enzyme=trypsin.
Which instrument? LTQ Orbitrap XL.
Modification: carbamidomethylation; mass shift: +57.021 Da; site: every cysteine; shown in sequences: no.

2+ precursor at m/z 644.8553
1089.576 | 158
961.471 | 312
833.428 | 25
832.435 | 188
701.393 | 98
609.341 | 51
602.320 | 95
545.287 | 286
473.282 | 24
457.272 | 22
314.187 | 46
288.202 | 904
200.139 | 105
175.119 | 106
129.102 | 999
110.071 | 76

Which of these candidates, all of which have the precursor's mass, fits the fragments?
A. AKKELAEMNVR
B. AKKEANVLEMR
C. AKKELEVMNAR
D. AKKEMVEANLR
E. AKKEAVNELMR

Selected: D, AKKEMVEANLR.

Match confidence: near certain, 99%
Peak labels:
y2	288.202
y8	961.471
y9^2+	545.287
y7	832.435
y9	1089.576
y1	175.119
b2	200.139
y6	701.393
y5	602.320
y10^2+	609.341
y4	473.282
b4	457.272